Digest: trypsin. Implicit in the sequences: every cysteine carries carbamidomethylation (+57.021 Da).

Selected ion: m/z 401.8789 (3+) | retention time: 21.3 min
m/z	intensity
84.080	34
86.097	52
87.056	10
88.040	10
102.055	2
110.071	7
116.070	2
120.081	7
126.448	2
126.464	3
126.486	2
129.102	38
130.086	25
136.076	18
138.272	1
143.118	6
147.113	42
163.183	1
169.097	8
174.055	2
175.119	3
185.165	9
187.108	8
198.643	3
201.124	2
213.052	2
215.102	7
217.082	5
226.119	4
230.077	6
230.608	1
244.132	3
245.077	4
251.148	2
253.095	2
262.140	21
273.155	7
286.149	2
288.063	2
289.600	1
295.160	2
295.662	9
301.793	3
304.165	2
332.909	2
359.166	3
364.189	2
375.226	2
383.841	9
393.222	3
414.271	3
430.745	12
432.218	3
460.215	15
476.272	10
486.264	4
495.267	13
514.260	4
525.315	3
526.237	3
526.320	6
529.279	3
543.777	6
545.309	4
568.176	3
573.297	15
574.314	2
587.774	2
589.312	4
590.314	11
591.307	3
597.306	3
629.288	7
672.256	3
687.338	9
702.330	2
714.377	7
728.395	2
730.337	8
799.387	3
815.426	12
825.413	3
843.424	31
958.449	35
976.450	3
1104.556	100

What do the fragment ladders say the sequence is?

Neutral precursor mass: 1202.615 Da, from m/z 401.8789 at charge 3+.

y series, C-terminal end first, starting from the mass of water plus a proton (19.018):
y1 147.113: +128.095 = K
y2 262.140: +115.027 = D
y3 375.226: +113.086 = L/I
y4 476.272: +101.046 = T
y5 591.307: +115.035 = D
y ion 1104.556: +513.249 = unidentified residues
MH+ minus the last y ion: 99.07 = V

What the steps support is V[gap 513.249]DTLDK; they leave the rest open. Mass does not tell L from I, so L stands for either.

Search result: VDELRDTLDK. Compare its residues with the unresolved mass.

DELR accounts for the 513.249 gap (calc. 513.255).
The peptide's calculated mass is 1202.614 Da.

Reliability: 0.99
Interpreted peaks: 1104.556 = y9, 86.097 = imm L/I, 147.113 = y1, 129.102 = y1-H2O, 84.080 = imm K-NH3, 130.086 = y1-NH3, 262.140 = y2, 495.267 = y8++, 430.745 = y7++, 476.272 = y4, 88.040 = imm D, 187.108 = a2, 215.102 = b2, 543.777 = y9-H2O++, 217.082 = internal DT, 486.264 = y8-H2O++, 245.077 = internal DE, 514.260 = internal DELR, 244.132 = y2-H2O, 591.307 = y5, 375.226 = y3, 102.055 = imm E